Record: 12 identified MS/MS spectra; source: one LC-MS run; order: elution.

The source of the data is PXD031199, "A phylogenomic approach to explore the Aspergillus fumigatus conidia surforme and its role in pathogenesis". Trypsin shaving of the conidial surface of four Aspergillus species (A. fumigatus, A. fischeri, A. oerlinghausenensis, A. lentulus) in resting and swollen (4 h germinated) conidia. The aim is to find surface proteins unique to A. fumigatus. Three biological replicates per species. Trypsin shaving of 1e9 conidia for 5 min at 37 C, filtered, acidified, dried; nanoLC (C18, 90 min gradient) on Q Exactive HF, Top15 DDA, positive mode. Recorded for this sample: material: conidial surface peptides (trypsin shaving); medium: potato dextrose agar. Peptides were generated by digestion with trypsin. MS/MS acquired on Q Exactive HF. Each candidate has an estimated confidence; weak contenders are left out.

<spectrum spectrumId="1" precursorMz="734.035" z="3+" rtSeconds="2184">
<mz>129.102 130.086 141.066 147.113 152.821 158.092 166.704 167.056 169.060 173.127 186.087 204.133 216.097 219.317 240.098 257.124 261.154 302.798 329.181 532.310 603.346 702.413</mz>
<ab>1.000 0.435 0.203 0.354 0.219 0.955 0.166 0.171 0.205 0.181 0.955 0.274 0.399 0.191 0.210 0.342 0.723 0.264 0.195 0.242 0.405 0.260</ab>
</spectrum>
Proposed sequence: NAAGGSHVDSIGHGTHVAGTIGGK
Match confidence: 90%
Assigned peaks: 129.102 (y1-H2O+) | 158.092 (a2+) | 186.087 (b2+) | 261.154 (y3+) | 130.086 (y1-NH3+) | 603.346 (y7+) | 147.113 (y1+) | 257.124 (b3+) | 204.133 (y2+) | 702.413 (y8+) | 532.310 (y6+) | 240.098 (b3-NH3+) | 169.060 (b2-NH3+) | 329.181 (int. VAGT)

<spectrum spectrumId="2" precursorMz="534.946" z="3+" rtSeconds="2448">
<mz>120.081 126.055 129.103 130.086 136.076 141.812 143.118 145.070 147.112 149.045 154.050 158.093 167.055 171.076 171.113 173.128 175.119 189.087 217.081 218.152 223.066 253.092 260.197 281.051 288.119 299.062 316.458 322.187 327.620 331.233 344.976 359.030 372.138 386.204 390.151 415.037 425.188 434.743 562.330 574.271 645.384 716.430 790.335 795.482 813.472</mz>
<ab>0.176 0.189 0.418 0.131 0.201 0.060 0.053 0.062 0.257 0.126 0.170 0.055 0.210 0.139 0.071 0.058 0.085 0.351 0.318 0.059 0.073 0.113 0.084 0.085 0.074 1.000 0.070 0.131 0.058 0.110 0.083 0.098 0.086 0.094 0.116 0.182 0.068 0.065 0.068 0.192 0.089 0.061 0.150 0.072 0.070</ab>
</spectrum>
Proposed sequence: SEALHHDPASGGIALK
Match confidence: 99%
Assigned peaks: 129.103 (y1-H2O+) | 189.087 (a2+) | 217.081 (b2+) | 147.112 (y1+) | 130.086 (y1-NH3+) | 322.187 (int. ALH) | 390.151 (int. HHD) | 331.233 (y3+) | 645.384 (y7+) | 260.197 (y2+) | 288.119 (b3+) | 813.472 (y9+) | 716.430 (y8+)

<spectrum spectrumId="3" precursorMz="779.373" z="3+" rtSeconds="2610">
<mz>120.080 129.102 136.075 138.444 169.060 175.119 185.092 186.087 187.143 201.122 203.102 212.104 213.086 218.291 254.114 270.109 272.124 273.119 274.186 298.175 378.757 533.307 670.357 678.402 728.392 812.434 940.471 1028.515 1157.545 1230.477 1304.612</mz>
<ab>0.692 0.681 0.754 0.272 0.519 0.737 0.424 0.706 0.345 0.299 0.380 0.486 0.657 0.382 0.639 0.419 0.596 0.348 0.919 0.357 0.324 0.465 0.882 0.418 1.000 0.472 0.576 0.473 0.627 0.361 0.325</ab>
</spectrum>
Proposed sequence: GQSPNIDEDGNLRPDVPEEVR
Match confidence: 90%
Assigned peaks: 728.392 (y6+) | 274.186 (y2+) | 175.119 (y1+) | 186.087 (b2+) | 940.471 (y8+) | 169.060 (b2-NH3+) | 273.119 (b3+)

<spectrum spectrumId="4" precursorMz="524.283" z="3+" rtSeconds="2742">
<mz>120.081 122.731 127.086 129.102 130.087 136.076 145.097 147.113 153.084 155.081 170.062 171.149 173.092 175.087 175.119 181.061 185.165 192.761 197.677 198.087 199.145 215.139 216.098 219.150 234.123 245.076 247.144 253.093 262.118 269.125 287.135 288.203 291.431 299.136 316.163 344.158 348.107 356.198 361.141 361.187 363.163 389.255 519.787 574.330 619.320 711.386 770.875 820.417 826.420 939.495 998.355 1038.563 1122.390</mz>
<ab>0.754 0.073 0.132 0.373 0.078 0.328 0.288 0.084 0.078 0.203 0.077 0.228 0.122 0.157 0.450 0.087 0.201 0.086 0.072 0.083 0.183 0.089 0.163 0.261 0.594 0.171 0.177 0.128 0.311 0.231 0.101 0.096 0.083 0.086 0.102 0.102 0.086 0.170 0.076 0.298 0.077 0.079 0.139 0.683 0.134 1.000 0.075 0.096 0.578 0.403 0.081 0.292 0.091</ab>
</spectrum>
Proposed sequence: ATNFVVIDHGQTLR
Match confidence: 99%
Assigned peaks: 711.386 (y6+) | 120.081 (Imm-F) | 574.330 (y5+) | 234.123 (int. NF-CO) | 826.420 (y7+) | 175.119 (y1+) | 939.495 (y8+) | 262.118 (int. NF) | 361.187 (int. NFV) | 1038.563 (y9+) | 145.097 (a2+) | 219.150 (int. FV-CO) | 269.125 (b3-H2O+) | 171.149 (int. VV-CO) | 155.081 (b2-H2O+) | 199.145 (int. VV) | 247.144 (int. FV) | 356.198 (y6++) | 216.098 (int. TN) | 519.787 (y9++) | 253.093 (int. DH) | 173.092 (b2+) | 287.135 (b3+) | 288.203 (y2+) | 215.139 (int. TL) | 198.087 (int. TN-H2O) | 389.255 (y3+) | 363.163 (int. TNF)

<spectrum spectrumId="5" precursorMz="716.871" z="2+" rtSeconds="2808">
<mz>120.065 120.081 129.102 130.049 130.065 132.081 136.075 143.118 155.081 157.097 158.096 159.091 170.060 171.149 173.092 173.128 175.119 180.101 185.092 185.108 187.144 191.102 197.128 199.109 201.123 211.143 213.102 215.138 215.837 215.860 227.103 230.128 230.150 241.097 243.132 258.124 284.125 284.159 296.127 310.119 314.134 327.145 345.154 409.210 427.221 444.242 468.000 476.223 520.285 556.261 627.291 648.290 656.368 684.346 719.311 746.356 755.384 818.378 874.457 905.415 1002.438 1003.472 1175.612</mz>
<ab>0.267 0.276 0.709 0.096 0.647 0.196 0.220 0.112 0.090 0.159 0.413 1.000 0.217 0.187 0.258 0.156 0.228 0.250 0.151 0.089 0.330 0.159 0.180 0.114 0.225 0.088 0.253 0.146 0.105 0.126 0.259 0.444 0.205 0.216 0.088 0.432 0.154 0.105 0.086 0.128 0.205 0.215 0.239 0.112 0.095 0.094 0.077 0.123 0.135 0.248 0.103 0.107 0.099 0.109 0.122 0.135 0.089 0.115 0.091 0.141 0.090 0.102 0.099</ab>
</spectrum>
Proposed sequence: WASITKPESLEAT
Match confidence: 99%
Assigned peaks: 159.091 (Imm-W) | 230.128 (a2+) | 258.124 (b2+) | 120.065 (y1+) | 173.092 (y2-H2O+) | 556.261 (int. PESLE) | 345.154 (b3+) | 327.145 (b3-H2O+) | 314.134 (int. PES) | 191.102 (y2+) | 746.356 (y7+) | 1175.612 (y11+) | 427.221 (int. PESL) | 874.457 (y8+) | 296.127 (int. PES-H2O)

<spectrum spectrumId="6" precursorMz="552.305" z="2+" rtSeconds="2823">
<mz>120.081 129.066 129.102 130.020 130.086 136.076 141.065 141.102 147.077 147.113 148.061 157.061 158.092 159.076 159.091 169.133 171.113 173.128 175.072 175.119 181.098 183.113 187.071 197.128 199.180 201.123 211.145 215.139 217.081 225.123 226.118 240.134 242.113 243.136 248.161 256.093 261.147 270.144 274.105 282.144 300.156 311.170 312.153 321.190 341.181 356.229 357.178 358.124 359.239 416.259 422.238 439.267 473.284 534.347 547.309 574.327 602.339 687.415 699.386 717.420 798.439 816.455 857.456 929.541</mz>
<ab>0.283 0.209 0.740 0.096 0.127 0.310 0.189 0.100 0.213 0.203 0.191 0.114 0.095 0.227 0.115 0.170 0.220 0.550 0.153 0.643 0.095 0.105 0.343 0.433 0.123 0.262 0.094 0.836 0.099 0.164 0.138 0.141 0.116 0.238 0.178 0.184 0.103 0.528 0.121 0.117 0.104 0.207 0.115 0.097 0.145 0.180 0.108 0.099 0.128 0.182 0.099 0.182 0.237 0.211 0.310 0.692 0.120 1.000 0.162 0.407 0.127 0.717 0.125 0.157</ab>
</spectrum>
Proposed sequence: SSLELTNALR
Match confidence: 99%
Assigned peaks: 687.415 (y6+) | 816.455 (y7+) | 574.327 (y5+) | 175.119 (y1+) | 270.144 (b3-H2O+) | 473.284 (y4+) | 147.077 (a2+) | 929.541 (y8+) | 175.072 (b2+) | 359.239 (y3+) | 798.439 (y7-H2O+) | 157.061 (b2-H2O+) | 158.092 (y1-NH3+)

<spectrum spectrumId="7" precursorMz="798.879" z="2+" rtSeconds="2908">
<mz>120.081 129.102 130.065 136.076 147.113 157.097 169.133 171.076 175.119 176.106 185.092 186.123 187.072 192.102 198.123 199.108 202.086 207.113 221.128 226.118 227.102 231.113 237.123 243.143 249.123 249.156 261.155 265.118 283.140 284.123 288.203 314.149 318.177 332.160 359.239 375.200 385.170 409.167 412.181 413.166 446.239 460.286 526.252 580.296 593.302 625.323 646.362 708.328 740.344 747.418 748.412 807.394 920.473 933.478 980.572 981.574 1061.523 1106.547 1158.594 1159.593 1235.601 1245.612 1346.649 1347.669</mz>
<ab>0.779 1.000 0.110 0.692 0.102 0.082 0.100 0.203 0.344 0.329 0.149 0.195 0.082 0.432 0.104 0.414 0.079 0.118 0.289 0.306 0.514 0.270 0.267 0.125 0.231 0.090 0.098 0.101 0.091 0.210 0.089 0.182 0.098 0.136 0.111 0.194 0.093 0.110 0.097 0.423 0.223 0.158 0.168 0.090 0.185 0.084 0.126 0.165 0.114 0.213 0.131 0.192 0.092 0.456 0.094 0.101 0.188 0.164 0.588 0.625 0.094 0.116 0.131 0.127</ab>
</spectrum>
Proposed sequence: YTPEGEIVDFAGGKN
Match confidence: 99%
Assigned peaks: 120.081 (Imm-F) | 136.076 (Imm-Y) | 413.166 (int. PEGE) | 237.123 (a2+) | 446.239 (y5+) | 284.123 (int. PEG) | 375.200 (y4+) | 807.394 (y8+) | 593.302 (y6+) | 526.252 (int. PEGEI) | 708.328 (y7+) | 1106.547 (y11+) | 243.143 (y2-H2O+) | 265.118 (b2+) | 261.155 (y2+) | 318.177 (y3+) | 1235.601 (y12+) | 385.170 (int. TPEG) | 920.473 (y9+) | 625.323 (int. PEGEIV)

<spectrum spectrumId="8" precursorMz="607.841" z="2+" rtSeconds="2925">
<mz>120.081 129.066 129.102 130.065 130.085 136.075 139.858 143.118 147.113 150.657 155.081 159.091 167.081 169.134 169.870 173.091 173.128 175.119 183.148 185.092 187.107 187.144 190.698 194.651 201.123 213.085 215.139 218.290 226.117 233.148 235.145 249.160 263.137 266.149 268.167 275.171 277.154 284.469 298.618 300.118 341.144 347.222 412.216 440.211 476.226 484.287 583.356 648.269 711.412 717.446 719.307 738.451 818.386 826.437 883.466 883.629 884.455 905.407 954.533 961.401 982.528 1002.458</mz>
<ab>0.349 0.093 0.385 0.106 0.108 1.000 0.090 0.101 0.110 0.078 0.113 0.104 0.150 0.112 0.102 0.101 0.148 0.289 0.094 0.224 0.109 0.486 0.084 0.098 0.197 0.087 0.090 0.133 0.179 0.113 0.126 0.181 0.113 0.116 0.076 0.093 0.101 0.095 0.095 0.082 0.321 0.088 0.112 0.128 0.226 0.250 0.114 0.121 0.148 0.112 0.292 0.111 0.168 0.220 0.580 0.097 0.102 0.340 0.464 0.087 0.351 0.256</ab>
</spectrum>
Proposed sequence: LRVDVQDGVIT
Match confidence: 99%
Assigned peaks: 883.466 (b8+) | 954.533 (a9+) | 982.528 (b9+) | 484.287 (b4+) | 826.437 (b7+) | 711.412 (b6+) | 583.356 (b5+) | 233.148 (y2+) | 215.139 (y2-H2O+)

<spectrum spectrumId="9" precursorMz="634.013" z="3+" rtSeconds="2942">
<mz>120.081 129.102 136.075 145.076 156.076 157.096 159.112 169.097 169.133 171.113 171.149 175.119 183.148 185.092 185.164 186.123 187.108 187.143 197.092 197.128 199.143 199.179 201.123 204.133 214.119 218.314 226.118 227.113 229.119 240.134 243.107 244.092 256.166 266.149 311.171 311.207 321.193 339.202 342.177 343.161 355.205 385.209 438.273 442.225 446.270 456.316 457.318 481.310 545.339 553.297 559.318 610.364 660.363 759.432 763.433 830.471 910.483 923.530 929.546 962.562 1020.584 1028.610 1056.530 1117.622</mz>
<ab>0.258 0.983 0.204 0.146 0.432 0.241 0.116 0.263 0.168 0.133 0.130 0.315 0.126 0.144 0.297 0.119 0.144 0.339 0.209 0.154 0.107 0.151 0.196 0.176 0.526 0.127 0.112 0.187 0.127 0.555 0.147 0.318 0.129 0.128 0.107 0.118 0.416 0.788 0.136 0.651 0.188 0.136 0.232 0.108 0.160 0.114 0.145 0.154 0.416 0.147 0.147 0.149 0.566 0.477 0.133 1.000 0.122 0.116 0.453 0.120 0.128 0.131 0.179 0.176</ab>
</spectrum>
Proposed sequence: VNEVVGANPPALEAAIKAH
Match confidence: 99%
Assigned peaks: 343.161 (b3+) | 214.119 (b2+) | 156.076 (y1+) | 197.092 (b2-NH3+) | 355.205 (y3+) | 227.113 (y2+) | 1117.622 (y11+) | 610.364 (y6+) | 559.318 (y11++) | 1020.584 (y10+) | 186.123 (a2+) | 923.530 (y9+) | 442.225 (b4+)

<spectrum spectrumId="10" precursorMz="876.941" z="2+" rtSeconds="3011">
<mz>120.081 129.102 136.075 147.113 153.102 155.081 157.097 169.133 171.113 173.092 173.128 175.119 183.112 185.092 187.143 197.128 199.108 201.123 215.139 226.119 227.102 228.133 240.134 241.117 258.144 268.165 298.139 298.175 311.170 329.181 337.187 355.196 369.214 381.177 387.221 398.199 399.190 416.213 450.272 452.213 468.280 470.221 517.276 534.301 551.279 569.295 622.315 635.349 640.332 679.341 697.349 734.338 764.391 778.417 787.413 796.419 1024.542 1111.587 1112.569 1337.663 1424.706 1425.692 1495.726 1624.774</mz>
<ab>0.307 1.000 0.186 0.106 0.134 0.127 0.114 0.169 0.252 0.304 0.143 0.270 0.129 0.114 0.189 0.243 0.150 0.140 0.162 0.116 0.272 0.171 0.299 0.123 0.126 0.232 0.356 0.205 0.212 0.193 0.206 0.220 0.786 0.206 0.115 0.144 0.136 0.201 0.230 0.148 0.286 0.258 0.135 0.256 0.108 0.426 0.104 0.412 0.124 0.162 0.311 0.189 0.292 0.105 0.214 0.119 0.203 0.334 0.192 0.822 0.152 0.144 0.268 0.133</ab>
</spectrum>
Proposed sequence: KEASPESFLETPVYR
Match confidence: 99%
Assigned peaks: 1337.663 (y11+) | 635.349 (y5+) | 1111.587 (y9+) | 120.081 (Imm-F) | 240.134 (b2-H2O+) | 764.391 (y6+) | 175.119 (y1+) | 1495.726 (y13+) | 534.301 (y4+) | 311.170 (b3-H2O+) | 298.175 (int. TPV) | 1024.542 (y8+) | 416.213 (b4+) | 329.181 (b3+) | 136.075 (Imm-Y) | 1424.706 (y12+) | 398.199 (b4-H2O+) | 399.190 (b4-NH3+) | 517.276 (y4-NH3+) | 1624.774 (y14+) | 258.144 (b2+) | 241.117 (b2-NH3+)

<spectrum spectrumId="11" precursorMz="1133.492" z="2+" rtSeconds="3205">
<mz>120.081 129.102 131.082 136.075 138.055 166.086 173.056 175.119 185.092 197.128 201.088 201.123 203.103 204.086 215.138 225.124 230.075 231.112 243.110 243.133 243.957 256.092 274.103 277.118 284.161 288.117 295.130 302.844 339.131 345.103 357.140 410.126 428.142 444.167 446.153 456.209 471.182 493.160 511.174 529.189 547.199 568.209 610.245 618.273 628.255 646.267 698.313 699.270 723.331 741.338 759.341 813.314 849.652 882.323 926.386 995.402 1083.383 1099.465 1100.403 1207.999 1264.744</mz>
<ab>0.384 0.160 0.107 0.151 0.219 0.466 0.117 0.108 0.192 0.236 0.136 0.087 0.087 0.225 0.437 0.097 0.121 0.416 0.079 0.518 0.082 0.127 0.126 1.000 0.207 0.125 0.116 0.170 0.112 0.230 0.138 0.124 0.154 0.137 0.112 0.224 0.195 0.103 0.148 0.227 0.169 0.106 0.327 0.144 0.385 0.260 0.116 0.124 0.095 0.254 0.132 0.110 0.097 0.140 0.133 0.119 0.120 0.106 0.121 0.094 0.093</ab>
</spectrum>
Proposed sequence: GDGDTTVIGGPSGNDGGNSAEIEF
Match confidence: 90%
Assigned peaks: 277.118 (y2-H2O+) | 166.086 (y1+) | 628.255 (b7-H2O+) | 120.081 (Imm-F) | 646.267 (b7+) | 741.338 (b8-H2O+) | 345.103 (b4+) | 529.189 (b6-H2O+) | 471.182 (int. PSGND) | 547.199 (b6+) | 428.142 (b5-H2O+) | 618.273 (a7+) | 759.341 (b8+) | 256.092 (int. GDT-H2O) | 274.103 (int. GDT) | 288.117 (int. SAE) | 230.075 (b3+) | 173.056 (b2+) | 295.130 (y2+) | 446.153 (b5+)

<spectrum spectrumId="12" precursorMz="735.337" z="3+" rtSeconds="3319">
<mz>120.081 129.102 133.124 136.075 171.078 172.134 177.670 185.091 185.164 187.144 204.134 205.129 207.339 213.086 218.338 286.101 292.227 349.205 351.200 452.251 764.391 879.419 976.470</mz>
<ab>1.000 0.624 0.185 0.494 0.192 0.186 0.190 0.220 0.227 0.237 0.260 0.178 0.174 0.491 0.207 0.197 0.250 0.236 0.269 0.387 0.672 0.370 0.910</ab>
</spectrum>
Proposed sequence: STDAGNFAM[Oxidation]FGIPDGPSATFGK
Match confidence: 90%
Assigned peaks: 120.081 (Imm-F) | 976.470 (y10+) | 764.391 (y8+) | 129.102 (y1-H2O+) | 213.086 (int. PD) | 452.251 (y4+) | 879.419 (y9+) | 351.200 (y3+) | 204.134 (y2+) | 185.091 (int. PS) | 286.101 (b3-H2O+) | 171.078 (b2-H2O+)